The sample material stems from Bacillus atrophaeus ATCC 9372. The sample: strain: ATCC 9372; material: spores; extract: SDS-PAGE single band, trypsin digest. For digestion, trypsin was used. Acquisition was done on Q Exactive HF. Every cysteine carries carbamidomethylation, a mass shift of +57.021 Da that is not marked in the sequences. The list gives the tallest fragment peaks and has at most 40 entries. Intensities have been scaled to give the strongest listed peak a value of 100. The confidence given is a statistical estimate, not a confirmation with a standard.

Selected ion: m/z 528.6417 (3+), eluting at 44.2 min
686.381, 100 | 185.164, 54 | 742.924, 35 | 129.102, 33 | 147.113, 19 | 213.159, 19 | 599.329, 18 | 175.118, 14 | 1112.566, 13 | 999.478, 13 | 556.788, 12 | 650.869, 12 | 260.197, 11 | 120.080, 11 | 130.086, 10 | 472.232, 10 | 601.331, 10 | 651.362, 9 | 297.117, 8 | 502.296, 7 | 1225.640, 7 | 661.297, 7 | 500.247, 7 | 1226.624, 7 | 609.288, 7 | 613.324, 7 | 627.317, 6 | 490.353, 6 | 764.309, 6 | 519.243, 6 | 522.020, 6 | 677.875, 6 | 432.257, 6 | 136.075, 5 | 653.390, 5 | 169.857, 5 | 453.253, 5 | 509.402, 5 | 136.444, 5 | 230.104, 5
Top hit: VLAVNRGEKEDILK
Confidence: 90%
Modified residues: none
Monoisotopic mass: 1582.9043 Da
Precursor error: -0.6 ppm
Intensity explained: 58%
Bonds covered: 6 of 13
From protein: RNA helicase (BATR1942_21115, A0ABM5M4F1)
Order not shown by the fragments: N5-I12
Peak identities: y1 (147.113) | y2 (260.197) | y10++ (601.331) | y11++ (650.869) | y12++ (686.381) | y13++ (742.924) | b2 (213.159) | y1-H2O (129.102) | y1-NH3 (130.086) | y12-NH3++ (677.875) | a2 (185.164)